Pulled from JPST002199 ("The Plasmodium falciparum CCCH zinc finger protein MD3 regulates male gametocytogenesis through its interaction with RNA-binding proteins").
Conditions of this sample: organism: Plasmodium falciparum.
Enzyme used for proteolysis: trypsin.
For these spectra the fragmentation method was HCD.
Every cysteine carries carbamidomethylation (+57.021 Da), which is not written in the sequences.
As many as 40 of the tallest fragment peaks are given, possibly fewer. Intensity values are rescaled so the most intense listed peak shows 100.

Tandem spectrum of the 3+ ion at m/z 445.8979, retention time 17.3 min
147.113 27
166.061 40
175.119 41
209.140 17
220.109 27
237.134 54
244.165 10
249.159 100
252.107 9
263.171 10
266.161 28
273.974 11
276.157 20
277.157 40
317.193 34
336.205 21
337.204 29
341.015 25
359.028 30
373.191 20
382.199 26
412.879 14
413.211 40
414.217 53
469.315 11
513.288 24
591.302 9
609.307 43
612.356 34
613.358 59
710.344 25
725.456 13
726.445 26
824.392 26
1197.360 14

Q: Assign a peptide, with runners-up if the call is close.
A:
1) VHFKNTYEAAR (confident)

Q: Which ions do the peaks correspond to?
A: b2 = 237.134; y5 = 609.307; y1 = 175.119; y3 = 317.193; y7 = 824.392; y6 = 710.344; a2 = 209.140

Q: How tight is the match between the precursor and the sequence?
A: The m/z should be 445.8983 in theory, so the error is -0.9 ppm.

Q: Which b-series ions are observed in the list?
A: b2.

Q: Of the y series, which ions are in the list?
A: y1, y3, y5, y6 and y7.

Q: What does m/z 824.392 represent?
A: At m/z 824.392: y7, corresponding to the last 7 residues (NTYEAAR), charge 1+.